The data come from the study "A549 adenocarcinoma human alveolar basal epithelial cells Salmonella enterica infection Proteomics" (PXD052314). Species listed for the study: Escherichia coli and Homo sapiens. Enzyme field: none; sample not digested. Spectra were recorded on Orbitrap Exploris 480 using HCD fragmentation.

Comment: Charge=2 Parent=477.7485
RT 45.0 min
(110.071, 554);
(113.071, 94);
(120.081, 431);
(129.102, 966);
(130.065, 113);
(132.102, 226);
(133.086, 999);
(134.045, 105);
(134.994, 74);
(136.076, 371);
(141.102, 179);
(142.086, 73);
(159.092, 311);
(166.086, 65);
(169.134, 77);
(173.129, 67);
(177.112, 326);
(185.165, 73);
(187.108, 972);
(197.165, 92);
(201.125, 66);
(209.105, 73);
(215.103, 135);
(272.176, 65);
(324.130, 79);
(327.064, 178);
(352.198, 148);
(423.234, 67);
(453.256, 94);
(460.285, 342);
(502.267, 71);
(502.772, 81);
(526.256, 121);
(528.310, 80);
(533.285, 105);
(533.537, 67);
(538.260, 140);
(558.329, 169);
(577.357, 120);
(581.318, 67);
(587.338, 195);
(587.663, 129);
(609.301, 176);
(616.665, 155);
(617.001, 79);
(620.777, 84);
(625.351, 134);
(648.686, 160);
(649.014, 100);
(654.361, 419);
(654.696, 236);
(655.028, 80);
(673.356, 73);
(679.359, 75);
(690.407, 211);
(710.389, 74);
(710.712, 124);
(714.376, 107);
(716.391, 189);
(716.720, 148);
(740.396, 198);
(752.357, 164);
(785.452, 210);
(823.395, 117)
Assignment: DVTLHADAI
Match confidence: 0.95
Modified residues: none
Calculated monoisotopic mass: 953.4818 Da
Explained intensity: 22%
Bond coverage: 3 of 8
Source protein: Elongation factor 2 (EEF2, P13639)
Protein positions: 706-714
Observed mass: 953.482 Da
Stretches of unproven order: D1-V2, T3-D7
Peak assignments: y1+ at 132.102, y7+ at 740.396, b2+ at 215.103, b7+ at 752.357, b8+ at 823.395, a2+ at 187.108, int. HAD at 324.130, int. TLH at 352.198, int. TLHA at 423.234, imm(H) at 110.071